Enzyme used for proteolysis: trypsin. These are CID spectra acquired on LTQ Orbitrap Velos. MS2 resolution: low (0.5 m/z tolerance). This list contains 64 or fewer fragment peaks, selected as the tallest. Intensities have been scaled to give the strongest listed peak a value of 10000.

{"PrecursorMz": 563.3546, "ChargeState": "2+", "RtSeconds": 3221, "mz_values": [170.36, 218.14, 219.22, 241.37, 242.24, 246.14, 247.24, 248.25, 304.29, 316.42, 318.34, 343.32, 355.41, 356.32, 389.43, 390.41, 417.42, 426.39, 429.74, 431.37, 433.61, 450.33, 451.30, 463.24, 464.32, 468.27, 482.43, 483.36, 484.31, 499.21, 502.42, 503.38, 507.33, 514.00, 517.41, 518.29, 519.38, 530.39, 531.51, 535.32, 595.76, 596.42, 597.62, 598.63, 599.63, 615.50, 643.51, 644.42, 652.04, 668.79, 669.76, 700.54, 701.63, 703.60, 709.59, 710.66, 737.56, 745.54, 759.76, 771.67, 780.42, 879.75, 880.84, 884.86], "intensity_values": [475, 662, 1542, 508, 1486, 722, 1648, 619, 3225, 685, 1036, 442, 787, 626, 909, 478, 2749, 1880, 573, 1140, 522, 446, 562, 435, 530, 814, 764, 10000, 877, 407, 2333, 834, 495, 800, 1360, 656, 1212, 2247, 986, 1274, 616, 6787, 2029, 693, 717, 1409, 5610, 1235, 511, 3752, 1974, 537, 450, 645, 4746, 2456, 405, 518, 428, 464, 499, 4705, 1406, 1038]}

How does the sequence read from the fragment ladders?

The precursor's neutral mass is 1124.695 Da, given m/z 563.3546 and charge 2+.

Series: y; read from: C-terminus; start: water plus a proton (19.018):
y? 242.24: +223.22 = a stretch that the mass alone does not identify
y? 426.39: +184.15 = a gap, perhaps A + L/I, or P + S
y? 483.36: +56.97 = G
y? 596.42: +113.06 = L/I
y? 709.59: +113.17 = L/I
y? 879.75: +170.16 = a gap, perhaps A + V, or G + L/I
Delta mass, final y ion to intact peptide (MH+): 245.95 = a gap, perhaps D + M, or F + V, or M(+15.99) + V

Starting from a proton (1.007), the b series reads from the N-terminus:
b2 247.24: +246.23 = a gap, perhaps D + M, or F + V, or M(+15.99) + V
b3 304.29: +57.05 = G
b4 417.42: +113.13 = L/I
b5 530.39: +112.97 = L/I
b6 643.51: +113.12 = L/I
b7 700.54: +57.03 = G
b8 771.67: +71.13 = A
Mass difference, last b ion to MH+ minus H2O: 336.02 = a stretch that the mass alone does not identify

Joining the ladders at b 771.67 and y 242.24: 112.80 = L/I

Sequence with mass gaps: {246.23}GLLLGAL{223.22}. Mass does not tell L from I, so L stands for either.

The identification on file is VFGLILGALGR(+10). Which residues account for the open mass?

246.23 = VF (calculated 246.137)
223.22 = GR(+10) (calculated 223.131)
The whole peptide comes to 1124.695 Da, against 1124.695 measured.

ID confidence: near certain
Peak identities: a2 (219.22), y2 (242.24), b2 (247.24), b3 (304.29), a4 (389.43), b4 (417.42), y4 (426.39), y5 (483.36), y5 13C (484.31), a5 (502.42), y10^2+ (514.00), b5 (530.39), b5 13C (531.51), y6 (596.42), y6 13C (597.62), a6 (615.50), b6 (643.51), b6 13C (644.42), b7 (700.54), y7 (709.59), y7 13C (710.66), b8 (771.67), y9 (879.75), y9 13C (880.84)